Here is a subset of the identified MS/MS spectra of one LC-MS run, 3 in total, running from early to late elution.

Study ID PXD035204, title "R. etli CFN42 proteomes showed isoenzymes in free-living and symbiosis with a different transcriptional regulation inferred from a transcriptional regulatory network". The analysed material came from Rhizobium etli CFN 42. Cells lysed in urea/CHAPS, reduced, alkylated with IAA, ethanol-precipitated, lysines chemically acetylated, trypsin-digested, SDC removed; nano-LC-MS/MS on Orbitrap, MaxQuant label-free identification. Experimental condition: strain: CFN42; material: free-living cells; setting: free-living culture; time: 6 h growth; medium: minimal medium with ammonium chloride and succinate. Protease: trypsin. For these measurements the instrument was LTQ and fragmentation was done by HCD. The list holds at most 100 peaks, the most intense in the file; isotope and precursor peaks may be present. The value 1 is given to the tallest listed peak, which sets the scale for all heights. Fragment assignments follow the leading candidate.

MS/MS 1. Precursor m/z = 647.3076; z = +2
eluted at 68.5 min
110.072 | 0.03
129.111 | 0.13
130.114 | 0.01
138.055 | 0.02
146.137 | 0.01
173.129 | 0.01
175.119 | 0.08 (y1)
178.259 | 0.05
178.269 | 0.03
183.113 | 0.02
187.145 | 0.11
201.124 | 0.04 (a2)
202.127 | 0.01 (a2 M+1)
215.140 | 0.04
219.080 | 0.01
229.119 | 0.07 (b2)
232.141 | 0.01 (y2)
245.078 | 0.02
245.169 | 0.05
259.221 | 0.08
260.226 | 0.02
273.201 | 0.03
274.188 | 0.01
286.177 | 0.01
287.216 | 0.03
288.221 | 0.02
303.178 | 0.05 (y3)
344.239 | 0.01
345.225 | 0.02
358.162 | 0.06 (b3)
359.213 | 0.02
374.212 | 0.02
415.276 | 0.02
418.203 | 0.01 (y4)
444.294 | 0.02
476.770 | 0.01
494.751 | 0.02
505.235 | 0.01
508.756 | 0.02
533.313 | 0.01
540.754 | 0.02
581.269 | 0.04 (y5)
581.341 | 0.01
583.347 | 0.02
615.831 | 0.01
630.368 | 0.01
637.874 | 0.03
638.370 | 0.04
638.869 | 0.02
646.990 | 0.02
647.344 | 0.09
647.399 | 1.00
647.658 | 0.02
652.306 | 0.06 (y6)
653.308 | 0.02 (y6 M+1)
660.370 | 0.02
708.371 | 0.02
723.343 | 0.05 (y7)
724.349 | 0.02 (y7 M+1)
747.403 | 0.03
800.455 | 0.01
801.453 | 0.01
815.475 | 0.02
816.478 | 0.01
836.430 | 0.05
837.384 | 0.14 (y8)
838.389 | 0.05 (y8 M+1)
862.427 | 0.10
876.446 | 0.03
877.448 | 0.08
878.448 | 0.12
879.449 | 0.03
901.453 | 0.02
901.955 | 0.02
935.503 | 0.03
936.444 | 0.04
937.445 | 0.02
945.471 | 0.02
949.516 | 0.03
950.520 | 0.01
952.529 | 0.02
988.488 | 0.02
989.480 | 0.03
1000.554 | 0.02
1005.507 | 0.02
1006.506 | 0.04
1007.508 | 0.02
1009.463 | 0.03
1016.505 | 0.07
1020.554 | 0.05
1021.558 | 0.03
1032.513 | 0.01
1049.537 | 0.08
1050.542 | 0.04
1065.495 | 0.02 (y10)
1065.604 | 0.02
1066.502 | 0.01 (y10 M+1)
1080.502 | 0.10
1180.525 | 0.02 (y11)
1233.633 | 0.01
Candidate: LDEVNAAYDAGR
Estimated probability: 99%
Likely co-fragmented peptide: TIAM[+15.9949]DSSEGLVR [z=2] - b2 215.140, y2 274.188, b3 286.177, y4 444.294, y6 660.370, y7 747.403, y8 862.427, y9 1009.463, y10 1080.502

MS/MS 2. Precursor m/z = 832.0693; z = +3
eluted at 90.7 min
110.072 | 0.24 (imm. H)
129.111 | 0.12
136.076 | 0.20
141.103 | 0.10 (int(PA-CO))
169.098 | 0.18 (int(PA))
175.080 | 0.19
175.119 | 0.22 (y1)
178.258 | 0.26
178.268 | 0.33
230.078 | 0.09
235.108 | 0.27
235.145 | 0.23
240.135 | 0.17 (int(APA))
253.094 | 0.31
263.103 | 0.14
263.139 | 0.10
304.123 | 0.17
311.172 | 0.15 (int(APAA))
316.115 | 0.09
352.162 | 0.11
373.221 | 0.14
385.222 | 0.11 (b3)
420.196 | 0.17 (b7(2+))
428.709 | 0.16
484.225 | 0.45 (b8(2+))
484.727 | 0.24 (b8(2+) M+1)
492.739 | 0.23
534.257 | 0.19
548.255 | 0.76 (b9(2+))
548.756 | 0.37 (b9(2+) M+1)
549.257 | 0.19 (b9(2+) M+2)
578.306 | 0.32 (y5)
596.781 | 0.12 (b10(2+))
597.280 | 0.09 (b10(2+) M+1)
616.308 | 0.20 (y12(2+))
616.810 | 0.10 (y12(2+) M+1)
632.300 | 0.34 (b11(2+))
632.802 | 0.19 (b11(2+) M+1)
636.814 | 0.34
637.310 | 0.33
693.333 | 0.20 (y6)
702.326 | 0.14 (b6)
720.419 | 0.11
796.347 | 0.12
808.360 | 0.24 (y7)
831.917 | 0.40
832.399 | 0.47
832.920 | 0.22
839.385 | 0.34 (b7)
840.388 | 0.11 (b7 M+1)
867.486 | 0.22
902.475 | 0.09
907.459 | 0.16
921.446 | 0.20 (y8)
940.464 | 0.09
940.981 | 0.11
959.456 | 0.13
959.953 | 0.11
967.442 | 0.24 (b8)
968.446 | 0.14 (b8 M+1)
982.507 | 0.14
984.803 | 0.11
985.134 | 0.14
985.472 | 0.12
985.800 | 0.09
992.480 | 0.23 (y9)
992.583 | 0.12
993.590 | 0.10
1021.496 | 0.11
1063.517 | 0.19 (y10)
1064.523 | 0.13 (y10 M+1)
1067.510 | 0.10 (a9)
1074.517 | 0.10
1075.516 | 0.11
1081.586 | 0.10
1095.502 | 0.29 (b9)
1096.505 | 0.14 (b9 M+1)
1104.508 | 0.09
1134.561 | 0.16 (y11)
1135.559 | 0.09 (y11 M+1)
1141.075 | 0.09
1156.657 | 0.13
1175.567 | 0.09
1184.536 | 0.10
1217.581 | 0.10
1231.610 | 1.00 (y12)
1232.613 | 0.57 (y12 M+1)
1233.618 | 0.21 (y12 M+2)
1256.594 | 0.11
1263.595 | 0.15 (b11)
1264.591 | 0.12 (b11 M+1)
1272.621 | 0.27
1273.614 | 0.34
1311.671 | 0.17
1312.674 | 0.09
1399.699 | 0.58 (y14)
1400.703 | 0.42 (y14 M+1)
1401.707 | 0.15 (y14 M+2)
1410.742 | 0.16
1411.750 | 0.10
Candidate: RIDEMGHQQPAPAAAIDDGAFQR
Estimated probability: 99%

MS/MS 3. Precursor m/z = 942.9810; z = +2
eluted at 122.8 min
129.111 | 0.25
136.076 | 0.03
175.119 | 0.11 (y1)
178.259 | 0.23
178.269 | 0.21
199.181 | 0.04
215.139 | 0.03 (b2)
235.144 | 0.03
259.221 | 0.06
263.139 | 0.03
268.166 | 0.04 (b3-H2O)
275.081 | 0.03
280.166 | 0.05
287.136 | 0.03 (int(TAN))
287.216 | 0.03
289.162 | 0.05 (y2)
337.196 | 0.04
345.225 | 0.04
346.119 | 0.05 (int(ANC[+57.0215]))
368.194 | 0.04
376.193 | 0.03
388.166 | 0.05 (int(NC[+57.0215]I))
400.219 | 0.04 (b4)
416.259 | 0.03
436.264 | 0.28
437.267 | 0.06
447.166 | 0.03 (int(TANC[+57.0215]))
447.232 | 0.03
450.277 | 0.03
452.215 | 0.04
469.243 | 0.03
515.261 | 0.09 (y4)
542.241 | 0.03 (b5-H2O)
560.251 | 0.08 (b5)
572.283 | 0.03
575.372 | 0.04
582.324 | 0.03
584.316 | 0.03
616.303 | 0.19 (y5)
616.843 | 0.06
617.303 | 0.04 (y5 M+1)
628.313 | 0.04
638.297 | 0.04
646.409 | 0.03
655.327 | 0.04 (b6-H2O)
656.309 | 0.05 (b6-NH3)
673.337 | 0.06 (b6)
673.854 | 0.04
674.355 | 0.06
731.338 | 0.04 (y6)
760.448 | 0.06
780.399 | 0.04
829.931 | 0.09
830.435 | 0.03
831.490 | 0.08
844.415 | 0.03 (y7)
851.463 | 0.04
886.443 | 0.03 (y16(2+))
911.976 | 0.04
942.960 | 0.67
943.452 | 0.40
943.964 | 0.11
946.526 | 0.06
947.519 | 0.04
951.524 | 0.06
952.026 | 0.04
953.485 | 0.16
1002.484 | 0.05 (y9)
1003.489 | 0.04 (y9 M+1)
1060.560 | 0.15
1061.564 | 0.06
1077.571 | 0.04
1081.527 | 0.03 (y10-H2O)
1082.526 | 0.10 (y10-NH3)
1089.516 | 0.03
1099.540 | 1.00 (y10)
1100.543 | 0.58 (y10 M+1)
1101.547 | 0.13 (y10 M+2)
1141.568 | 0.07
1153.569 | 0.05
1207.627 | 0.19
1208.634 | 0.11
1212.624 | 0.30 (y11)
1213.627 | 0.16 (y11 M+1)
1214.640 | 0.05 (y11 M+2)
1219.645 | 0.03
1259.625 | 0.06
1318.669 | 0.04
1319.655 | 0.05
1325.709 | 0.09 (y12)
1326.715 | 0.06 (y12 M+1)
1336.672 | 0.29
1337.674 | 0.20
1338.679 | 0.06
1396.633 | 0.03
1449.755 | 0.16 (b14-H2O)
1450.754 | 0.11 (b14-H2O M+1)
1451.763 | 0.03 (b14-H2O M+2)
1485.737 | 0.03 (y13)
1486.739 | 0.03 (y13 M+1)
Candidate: ITANC[+57.0215]ILPGTIDTPENR
Estimated probability: 99%